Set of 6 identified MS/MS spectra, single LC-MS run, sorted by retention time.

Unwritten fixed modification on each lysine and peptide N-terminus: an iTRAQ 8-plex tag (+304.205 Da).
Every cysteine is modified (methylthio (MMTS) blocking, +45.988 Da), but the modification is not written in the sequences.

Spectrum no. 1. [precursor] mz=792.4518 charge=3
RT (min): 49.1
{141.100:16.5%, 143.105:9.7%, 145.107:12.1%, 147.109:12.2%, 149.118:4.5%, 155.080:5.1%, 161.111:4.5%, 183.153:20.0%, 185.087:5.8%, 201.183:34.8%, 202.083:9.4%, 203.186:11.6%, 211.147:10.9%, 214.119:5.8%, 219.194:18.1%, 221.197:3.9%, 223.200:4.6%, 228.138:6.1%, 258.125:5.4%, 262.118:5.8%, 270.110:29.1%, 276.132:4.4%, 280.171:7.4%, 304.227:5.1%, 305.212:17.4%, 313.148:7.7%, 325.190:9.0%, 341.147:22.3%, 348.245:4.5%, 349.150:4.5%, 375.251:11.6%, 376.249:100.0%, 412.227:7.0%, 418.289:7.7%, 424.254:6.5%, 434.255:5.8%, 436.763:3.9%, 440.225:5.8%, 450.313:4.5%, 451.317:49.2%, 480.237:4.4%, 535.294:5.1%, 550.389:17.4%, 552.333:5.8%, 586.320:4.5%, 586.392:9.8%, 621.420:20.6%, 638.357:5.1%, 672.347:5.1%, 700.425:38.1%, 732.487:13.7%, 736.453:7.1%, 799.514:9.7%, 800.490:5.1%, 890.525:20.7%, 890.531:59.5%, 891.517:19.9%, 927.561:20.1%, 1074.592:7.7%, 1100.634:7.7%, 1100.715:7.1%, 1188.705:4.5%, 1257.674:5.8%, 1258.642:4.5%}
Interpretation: APLNVQFNSPLPGDAVK
Conf.: 99%
Next best: nothing close
Assignments:
{141.100:16.5% unknown, 143.105:9.7% unknown, 145.107:12.1% unknown, 147.109:12.2% unknown, 149.118:4.5% unknown, 155.080:5.1% unknown, 161.111:4.5% unknown, 183.153:20.0% unknown, 185.087:5.8% unknown, 201.183:34.8% unknown, 202.083:9.4% unknown, 203.186:11.6% unknown, 211.147:10.9% unknown, 214.119:5.8% unknown, 219.194:18.1% unknown, 221.197:3.9% unknown, 223.200:4.6% unknown, 228.138:6.1% unknown, 258.125:5.4% unknown, 262.118:5.8% unknown, 270.110:29.1% int(PGD), 276.132:4.4% unknown, 280.171:7.4% unknown, 304.227:5.1% unknown, 305.212:17.4% cleaved tag, 313.148:7.7% unknown, 325.190:9.0% int(PLN), 341.147:22.3% int(PGDA), 348.245:4.5% unknown, 349.150:4.5% int(FNS), 375.251:11.6% unknown, 376.249:100.0% b1, 412.227:7.0% unknown, 418.289:7.7% unknown, 424.254:6.5% int(PLNV), 434.255:5.8% unknown, 436.763:3.9% y6-H2O^2, 440.225:5.8% unknown, 450.313:4.5% unknown, 451.317:49.2% y1, 480.237:4.4% unknown, 535.294:5.1% unknown, 550.389:17.4% y2, 552.333:5.8% unknown, 586.320:4.5% unknown, 586.392:9.8% b3, 621.420:20.6% y3, 638.357:5.1% unknown, 672.347:5.1% unknown, 700.425:38.1% b4, 732.487:13.7% unknown, 736.453:7.1% y4, 799.514:9.7% unknown, 800.490:5.1% unknown, 890.525:20.7% y6, 890.531:59.5% unknown, 891.517:19.9% unknown, 927.561:20.1% b6, 1074.592:7.7% unknown, 1100.634:7.7% unknown, 1100.715:7.1% unknown, 1188.705:4.5% unknown, 1257.674:5.8% b9-H2O, 1258.642:4.5% unknown}

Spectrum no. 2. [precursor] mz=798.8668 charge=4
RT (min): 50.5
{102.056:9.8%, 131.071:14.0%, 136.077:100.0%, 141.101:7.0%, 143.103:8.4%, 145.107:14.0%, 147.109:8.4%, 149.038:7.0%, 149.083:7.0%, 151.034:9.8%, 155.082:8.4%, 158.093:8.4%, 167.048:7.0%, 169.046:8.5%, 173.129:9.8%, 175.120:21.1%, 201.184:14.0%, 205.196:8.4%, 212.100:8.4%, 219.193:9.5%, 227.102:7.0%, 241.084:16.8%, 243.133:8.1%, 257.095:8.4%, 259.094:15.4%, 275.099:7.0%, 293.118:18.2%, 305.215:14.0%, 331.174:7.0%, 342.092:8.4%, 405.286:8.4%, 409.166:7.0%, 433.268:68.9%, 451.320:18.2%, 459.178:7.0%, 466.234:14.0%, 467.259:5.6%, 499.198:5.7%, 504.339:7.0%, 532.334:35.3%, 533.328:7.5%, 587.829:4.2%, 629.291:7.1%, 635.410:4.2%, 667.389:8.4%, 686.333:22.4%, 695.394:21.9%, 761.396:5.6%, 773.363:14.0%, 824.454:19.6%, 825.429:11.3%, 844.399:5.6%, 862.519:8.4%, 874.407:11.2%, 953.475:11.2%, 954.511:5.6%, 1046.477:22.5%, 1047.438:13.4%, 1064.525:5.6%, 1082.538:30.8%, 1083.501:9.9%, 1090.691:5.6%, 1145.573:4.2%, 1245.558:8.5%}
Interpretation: QVYEEEYGSSLEDDVVGDTSGYYQR
Conf.: 90%
Next best: nothing close
Assignments:
{102.056:9.8% immonium E, 131.071:14.0% unknown, 136.077:100.0% immonium Y, 141.101:7.0% unknown, 143.103:8.4% unknown, 145.107:14.0% unknown, 147.109:8.4% unknown, 149.038:7.0% unknown, 149.083:7.0% unknown, 151.034:9.8% unknown, 155.082:8.4% unknown, 158.093:8.4% y1-NH3, 167.048:7.0% unknown, 169.046:8.5% unknown, 173.129:9.8% unknown, 175.120:21.1% y1, 201.184:14.0% unknown, 205.196:8.4% unknown, 212.100:8.4% unknown, 219.193:9.5% unknown, 227.102:7.0% unknown, 241.084:16.8% int(EE-H2O), 243.133:8.1% int(LE), 257.095:8.4% unknown, 259.094:15.4% int(EE), 275.099:7.0% unknown, 293.118:18.2% unknown, 305.215:14.0% cleaved tag, 331.174:7.0% unknown, 342.092:8.4% unknown, 405.286:8.4% unknown, 409.166:7.0% unknown, 433.268:68.9% b1, 451.320:18.2% unknown, 459.178:7.0% unknown, 466.234:14.0% y3, 467.259:5.6% unknown, 499.198:5.7% unknown, 504.339:7.0% a2, 532.334:35.3% b2, 533.328:7.5% unknown, 587.829:4.2% unknown, 629.291:7.1% unknown, 635.410:4.2% unknown, 667.389:8.4% unknown, 686.333:22.4% y5, 695.394:21.9% b3, 761.396:5.6% unknown, 773.363:14.0% y6, 824.454:19.6% b4, 825.429:11.3% unknown, 844.399:5.6% unknown, 862.519:8.4% unknown, 874.407:11.2% y7, 953.475:11.2% b5, 954.511:5.6% unknown, 1046.477:22.5% unknown, 1047.438:13.4% y19-NH3^2, 1064.525:5.6% b6-H2O, 1082.538:30.8% b6, 1083.501:9.9% unknown, 1090.691:5.6% unknown, 1145.573:4.2% unknown, 1245.558:8.5% unknown}

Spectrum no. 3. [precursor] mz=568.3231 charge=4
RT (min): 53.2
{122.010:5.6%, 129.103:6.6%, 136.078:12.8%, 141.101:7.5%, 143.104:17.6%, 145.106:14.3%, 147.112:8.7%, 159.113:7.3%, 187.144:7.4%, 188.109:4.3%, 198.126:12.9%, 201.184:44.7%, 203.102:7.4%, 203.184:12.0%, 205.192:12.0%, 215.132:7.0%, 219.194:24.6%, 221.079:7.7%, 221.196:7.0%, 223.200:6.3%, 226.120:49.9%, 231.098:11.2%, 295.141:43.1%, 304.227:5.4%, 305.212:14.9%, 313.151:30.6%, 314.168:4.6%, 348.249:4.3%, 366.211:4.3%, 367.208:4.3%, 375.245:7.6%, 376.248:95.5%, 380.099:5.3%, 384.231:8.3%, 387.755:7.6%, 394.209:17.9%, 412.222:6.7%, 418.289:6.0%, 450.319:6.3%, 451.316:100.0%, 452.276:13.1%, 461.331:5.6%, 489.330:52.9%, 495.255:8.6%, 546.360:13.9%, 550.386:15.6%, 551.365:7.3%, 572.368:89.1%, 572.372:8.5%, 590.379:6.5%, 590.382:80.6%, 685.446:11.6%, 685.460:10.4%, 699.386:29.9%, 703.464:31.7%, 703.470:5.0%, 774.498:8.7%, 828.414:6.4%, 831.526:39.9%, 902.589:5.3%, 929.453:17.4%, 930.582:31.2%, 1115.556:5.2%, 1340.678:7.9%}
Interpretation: AITIAGVPQSVTECVK
Conf.: 99%
Next best: nothing close
Assignments:
{122.010:5.6% unknown, 129.103:6.6% unknown, 136.078:12.8% unknown, 141.101:7.5% unknown, 143.104:17.6% unknown, 145.106:14.3% unknown, 147.112:8.7% unknown, 159.113:7.3% unknown, 187.144:7.4% unknown, 188.109:4.3% unknown, 198.126:12.9% unknown, 201.184:44.7% unknown, 203.102:7.4% int(TE-CO), 203.184:12.0% unknown, 205.192:12.0% unknown, 215.132:7.0% unknown, 219.194:24.6% unknown, 221.079:7.7% unknown, 221.196:7.0% unknown, 223.200:6.3% unknown, 226.120:49.9% unknown, 231.098:11.2% int(TE), 295.141:43.1% unknown, 304.227:5.4% unknown, 305.212:14.9% cleaved tag, 313.151:30.6% int(PQS), 314.168:4.6% unknown, 348.249:4.3% a1, 366.211:4.3% unknown, 367.208:4.3% unknown, 375.245:7.6% unknown, 376.248:95.5% b1, 380.099:5.3% unknown, 384.231:8.3% unknown, 387.755:7.6% unknown, 394.209:17.9% unknown, 412.222:6.7% unknown, 418.289:6.0% unknown, 450.319:6.3% unknown, 451.316:100.0% y1, 452.276:13.1% unknown, 461.331:5.6% a2, 489.330:52.9% b2, 495.255:8.6% unknown, 546.360:13.9% unknown, 550.386:15.6% y2, 551.365:7.3% unknown, 572.368:89.1% unknown, 572.372:8.5% b3-H2O, 590.379:6.5% unknown, 590.382:80.6% b3, 685.446:11.6% unknown, 685.460:10.4% b4-H2O, 699.386:29.9% y3, 703.464:31.7% b4, 703.470:5.0% unknown, 774.498:8.7% b5, 828.414:6.4% y4, 831.526:39.9% b6, 902.589:5.3% a7, 929.453:17.4% y5, 930.582:31.2% b7, 1115.556:5.2% y7, 1340.678:7.9% y9}

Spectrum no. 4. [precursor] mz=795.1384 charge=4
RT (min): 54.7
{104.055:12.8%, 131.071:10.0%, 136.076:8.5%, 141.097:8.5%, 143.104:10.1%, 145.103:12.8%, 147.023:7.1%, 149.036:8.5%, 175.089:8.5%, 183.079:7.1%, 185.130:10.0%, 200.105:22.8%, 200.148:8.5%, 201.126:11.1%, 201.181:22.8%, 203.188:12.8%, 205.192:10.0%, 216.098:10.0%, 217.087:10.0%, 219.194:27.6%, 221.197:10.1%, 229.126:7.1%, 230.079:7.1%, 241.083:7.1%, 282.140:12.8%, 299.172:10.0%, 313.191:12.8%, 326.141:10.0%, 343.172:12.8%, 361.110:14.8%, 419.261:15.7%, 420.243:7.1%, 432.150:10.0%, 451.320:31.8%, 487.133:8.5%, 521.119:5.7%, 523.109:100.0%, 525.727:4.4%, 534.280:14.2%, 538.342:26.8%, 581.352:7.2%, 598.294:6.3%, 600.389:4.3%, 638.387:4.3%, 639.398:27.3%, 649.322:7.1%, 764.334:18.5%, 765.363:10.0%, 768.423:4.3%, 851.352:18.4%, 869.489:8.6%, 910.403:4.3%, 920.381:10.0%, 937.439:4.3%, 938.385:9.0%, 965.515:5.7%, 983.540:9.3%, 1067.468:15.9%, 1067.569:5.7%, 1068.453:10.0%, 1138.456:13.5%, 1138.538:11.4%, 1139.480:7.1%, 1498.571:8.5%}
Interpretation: NDDDSSEAMNDILAQVATNTETSK
Conf.: 99%
Next best: nothing close
Assignments:
{104.055:12.8% immonium M, 131.071:10.0% unknown, 136.076:8.5% unknown, 141.097:8.5% unknown, 143.104:10.1% unknown, 145.103:12.8% unknown, 147.023:7.1% unknown, 149.036:8.5% unknown, 175.089:8.5% unknown, 183.079:7.1% unknown, 185.130:10.0% unknown, 200.105:22.8% unknown, 200.148:8.5% unknown, 201.126:11.1% unknown, 201.181:22.8% unknown, 203.188:12.8% unknown, 205.192:10.0% unknown, 216.098:10.0% unknown, 217.087:10.0% unknown, 219.194:27.6% unknown, 221.197:10.1% unknown, 229.126:7.1% unknown, 230.079:7.1% unknown, 241.083:7.1% unknown, 282.140:12.8% unknown, 299.172:10.0% int(AQV), 313.191:12.8% unknown, 326.141:10.0% unknown, 343.172:12.8% unknown, 361.110:14.8% unknown, 419.261:15.7% b1, 420.243:7.1% unknown, 432.150:10.0% unknown, 451.320:31.8% y1, 487.133:8.5% unknown, 521.119:5.7% unknown, 523.109:100.0% unknown, 525.727:4.4% unknown, 534.280:14.2% b2, 538.342:26.8% y2, 581.352:7.2% unknown, 598.294:6.3% unknown, 600.389:4.3% unknown, 638.387:4.3% unknown, 639.398:27.3% y3, 649.322:7.1% b3, 764.334:18.5% b4, 765.363:10.0% unknown, 768.423:4.3% unknown, 851.352:18.4% b5, 869.489:8.6% y5, 910.403:4.3% a6, 920.381:10.0% b6-H2O, 937.439:4.3% unknown, 938.385:9.0% b6, 965.515:5.7% y6-H2O, 983.540:9.3% y6, 1067.468:15.9% unknown, 1067.569:5.7% y7-NH3, 1068.453:10.0% unknown, 1138.456:13.5% unknown, 1138.538:11.4% unknown, 1139.480:7.1% unknown, 1498.571:8.5% b11}

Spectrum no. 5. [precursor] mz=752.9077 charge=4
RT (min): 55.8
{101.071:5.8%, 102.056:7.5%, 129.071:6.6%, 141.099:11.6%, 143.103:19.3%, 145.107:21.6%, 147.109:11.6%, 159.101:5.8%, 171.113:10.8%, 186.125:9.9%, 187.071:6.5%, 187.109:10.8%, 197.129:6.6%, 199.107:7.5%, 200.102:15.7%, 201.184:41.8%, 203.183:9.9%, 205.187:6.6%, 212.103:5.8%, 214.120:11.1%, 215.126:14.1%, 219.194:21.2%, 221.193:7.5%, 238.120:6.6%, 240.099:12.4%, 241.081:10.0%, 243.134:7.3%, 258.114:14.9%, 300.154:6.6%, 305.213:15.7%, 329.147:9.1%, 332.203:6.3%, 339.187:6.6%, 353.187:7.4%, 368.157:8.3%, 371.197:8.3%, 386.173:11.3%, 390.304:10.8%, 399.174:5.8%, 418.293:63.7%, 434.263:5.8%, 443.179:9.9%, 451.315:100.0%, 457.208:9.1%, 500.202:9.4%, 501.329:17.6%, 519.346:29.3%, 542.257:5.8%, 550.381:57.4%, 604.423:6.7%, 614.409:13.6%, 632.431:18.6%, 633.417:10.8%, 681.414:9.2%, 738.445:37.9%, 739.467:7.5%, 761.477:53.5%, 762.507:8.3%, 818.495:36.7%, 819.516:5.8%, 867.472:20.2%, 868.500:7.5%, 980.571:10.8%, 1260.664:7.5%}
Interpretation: ITLEGPTEDVNVAQEQIEGMVK
Conf.: 99%
Next best: nothing close
Assignments:
{101.071:5.8% immonium Q, 102.056:7.5% unknown, 129.071:6.6% unknown, 141.099:11.6% unknown, 143.103:19.3% unknown, 145.107:21.6% unknown, 147.109:11.6% unknown, 159.101:5.8% unknown, 171.113:10.8% int(VA), 186.125:9.9% unknown, 187.071:6.5% int(EG), 187.109:10.8% unknown, 197.129:6.6% unknown, 199.107:7.5% int(PT), 200.102:15.7% int(AQ), 201.184:41.8% unknown, 203.183:9.9% unknown, 205.187:6.6% unknown, 212.103:5.8% unknown, 214.120:11.1% int(VN), 215.126:14.1% unknown, 219.194:21.2% unknown, 221.193:7.5% unknown, 238.120:6.6% unknown, 240.099:12.4% unknown, 241.081:10.0% unknown, 243.134:7.3% int(LE), 258.114:14.9% unknown, 300.154:6.6% int(LEG), 305.213:15.7% cleaved tag, 329.147:9.1% int(DVN), 332.203:6.3% unknown, 339.187:6.6% unknown, 353.187:7.4% unknown, 368.157:8.3% unknown, 371.197:8.3% unknown, 386.173:11.3% unknown, 390.304:10.8% a1, 399.174:5.8% unknown, 418.293:63.7% b1, 434.263:5.8% unknown, 443.179:9.9% unknown, 451.315:100.0% y1, 457.208:9.1% unknown, 500.202:9.4% unknown, 501.329:17.6% b2-H2O, 519.346:29.3% b2, 542.257:5.8% unknown, 550.381:57.4% y2, 604.423:6.7% a3, 614.409:13.6% b3-H2O, 632.431:18.6% b3, 633.417:10.8% unknown, 681.414:9.2% y3, 738.445:37.9% y4, 739.467:7.5% unknown, 761.477:53.5% b4, 762.507:8.3% unknown, 818.495:36.7% b5, 819.516:5.8% unknown, 867.472:20.2% unknown, 868.500:7.5% unknown, 980.571:10.8% y6, 1260.664:7.5% b9}

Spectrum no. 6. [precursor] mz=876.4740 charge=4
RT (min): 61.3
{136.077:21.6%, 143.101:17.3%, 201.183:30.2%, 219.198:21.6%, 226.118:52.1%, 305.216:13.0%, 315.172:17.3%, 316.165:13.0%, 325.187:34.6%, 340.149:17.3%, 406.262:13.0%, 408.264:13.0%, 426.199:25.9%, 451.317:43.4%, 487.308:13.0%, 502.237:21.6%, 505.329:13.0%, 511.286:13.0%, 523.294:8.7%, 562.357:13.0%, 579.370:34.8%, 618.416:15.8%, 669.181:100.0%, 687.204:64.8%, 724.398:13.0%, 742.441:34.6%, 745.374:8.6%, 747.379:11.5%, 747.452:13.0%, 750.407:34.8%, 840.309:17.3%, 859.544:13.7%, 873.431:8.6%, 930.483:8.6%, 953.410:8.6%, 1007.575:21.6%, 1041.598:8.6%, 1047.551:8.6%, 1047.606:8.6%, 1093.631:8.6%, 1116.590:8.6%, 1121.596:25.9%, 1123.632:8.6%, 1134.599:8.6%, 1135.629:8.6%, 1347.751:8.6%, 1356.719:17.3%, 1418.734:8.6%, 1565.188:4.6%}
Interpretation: TVLELM(+15.99)NPEAQLPQVYPFAADLYQK
Conf.: 90%
Next best: nothing close
Assignments:
{136.077:21.6% immonium Y, 143.101:17.3% unknown, 201.183:30.2% unknown, 219.198:21.6% unknown, 226.118:52.1% unknown, 305.216:13.0% unknown, 315.172:17.3% unknown, 316.165:13.0% int(PFA), 325.187:34.6% int(PQV), 340.149:17.3% unknown, 406.262:13.0% b1, 408.264:13.0% unknown, 426.199:25.9% int(PEAQ), 451.317:43.4% y1, 487.308:13.0% unknown, 502.237:21.6% unknown, 505.329:13.0% b2, 511.286:13.0% unknown, 523.294:8.7% unknown, 562.357:13.0% y2-NH3, 579.370:34.8% y2, 618.416:15.8% b3, 669.181:100.0% unknown, 687.204:64.8% unknown, 724.398:13.0% unknown, 742.441:34.6% y3, 745.374:8.6% unknown, 747.379:11.5% unknown, 747.452:13.0% b4, 750.407:34.8% unknown, 840.309:17.3% unknown, 859.544:13.7% unknown, 873.431:8.6% unknown, 930.483:8.6% unknown, 953.410:8.6% unknown, 1007.575:21.6% b6, 1041.598:8.6% y6, 1047.551:8.6% unknown, 1047.606:8.6% unknown, 1093.631:8.6% unknown, 1116.590:8.6% unknown, 1121.596:25.9% b7, 1123.632:8.6% unknown, 1134.599:8.6% y17-NH3^2, 1135.629:8.6% unknown, 1347.751:8.6% unknown, 1356.719:17.3% unknown, 1418.734:8.6% b10, 1565.188:4.6% unknown}

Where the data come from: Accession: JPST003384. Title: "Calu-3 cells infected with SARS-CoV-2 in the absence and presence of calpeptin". This one is from Homo sapiens. Protease used: trypsin. Measured on TripleTOF 5600.